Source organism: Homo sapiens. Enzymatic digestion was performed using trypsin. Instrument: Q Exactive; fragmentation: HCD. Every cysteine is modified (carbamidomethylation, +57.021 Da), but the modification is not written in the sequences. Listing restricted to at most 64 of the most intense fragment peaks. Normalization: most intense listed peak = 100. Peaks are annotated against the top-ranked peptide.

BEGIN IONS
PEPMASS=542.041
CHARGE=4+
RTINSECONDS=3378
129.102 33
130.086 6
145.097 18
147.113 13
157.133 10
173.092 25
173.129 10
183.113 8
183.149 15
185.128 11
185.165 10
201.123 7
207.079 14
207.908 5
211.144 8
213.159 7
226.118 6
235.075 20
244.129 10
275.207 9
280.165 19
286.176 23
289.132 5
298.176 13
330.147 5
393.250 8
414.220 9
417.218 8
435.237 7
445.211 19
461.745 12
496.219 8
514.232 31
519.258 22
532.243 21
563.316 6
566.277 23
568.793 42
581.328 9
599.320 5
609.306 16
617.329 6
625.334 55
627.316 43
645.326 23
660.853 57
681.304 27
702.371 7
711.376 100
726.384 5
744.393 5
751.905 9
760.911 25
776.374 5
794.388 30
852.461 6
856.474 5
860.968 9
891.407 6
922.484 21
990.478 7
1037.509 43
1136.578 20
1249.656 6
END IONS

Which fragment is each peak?
147.113  y1 +K
275.207  y2 +K
435.237  y3 +C
566.277  y4 +M
681.304  y5 +D
794.388  y6 +I
922.484  y7 +K
461.745  y7++
1037.509  y8 +D
519.258  y8++
1136.578  y9 +V
568.793  y9++
1249.656  y10 +L
625.334  y10++
660.853  y11++ +A
711.376  y12++ +T
760.911  y13++ +V
860.968  y15++ +SI
235.075  b2 +M[Oxidation]S
445.211  b4 +PL
532.243  b5 +S
645.326  b6 +I
744.393  b7 +V
129.102  y1-H2O
130.086  y1-NH3
776.374  y6-H2O
702.371  y12-H2O++
751.905  y13-H2O++
852.461  y15-NH3++
514.232  b5-H2O
581.328  b6-CH4SO
627.316  b6-H2O
726.384  b7-H2O
207.079  a2
417.218  a4
617.329  a6
145.097  internal TA-CO
157.133  internal AL-CO
173.092  internal TA
173.129  internal LS-CO
183.113  internal LS-H2O
183.149  internal PL-CO
185.128  internal AL
185.165  internal IV-CO
201.123  internal LS
211.144  internal PL
213.159  internal IV
244.129  internal DK
280.165  internal SPL-H2O
286.176  internal TAL
289.132  internal CK
298.176  internal SPL

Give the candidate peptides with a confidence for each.
M[Oxidation]SPLSIVTALVDKIDMCKK
ID confidence: 0.99

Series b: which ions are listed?
b2, b4, b5, b6 and b7.

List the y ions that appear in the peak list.
y1, y2, y3, y4, y5, y6, y7, y8, y9, y10, y11, y12, y13 and y15.

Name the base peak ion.
m/z: 711.376 | Ion: y12++ | Description: the last 12 residues (TALVDKIDMCKK), charge 2+